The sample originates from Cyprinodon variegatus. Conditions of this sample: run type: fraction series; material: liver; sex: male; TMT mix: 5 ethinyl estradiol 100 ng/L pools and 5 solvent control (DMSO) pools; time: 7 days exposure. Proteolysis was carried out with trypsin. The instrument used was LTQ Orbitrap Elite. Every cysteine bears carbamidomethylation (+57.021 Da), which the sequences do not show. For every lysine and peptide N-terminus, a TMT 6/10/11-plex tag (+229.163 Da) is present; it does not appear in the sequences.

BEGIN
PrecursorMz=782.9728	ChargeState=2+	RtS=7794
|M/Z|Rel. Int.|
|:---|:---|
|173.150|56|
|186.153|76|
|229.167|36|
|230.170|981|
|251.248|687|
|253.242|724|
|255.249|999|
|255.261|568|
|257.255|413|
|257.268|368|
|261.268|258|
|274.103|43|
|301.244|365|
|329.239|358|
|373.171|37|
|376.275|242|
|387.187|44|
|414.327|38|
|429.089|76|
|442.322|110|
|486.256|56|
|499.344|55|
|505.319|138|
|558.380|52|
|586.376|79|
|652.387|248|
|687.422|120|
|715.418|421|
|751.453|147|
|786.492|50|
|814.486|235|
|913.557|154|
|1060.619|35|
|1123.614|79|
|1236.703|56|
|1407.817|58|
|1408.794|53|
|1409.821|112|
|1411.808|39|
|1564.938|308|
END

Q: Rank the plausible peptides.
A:
1) VLGSEVVFEK (99%)

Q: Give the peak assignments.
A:
- 376.275: y1 +K
- 505.319: y2 +E
- 652.387: y3 +F
- 751.453: y4 +V
- 1123.614: y8
- 1236.703: y9 +L
- 329.239: b1 +V
- 442.322: b2 +L
- 499.344: b3 +G
- 586.376: b4 +S
- 715.418: b5 +E
- 814.486: b6 +V
- 913.557: b7 +V
- 1060.619: b8 +F
- 301.244: a1
- 414.327: a2
- 558.380: a4
- 687.422: a5
- 786.492: a6
- 1564.938: parent
- 274.103: GSE internal
- 373.171: GSEV internal
- 387.187: LGSE internal
- 230.170: whole tag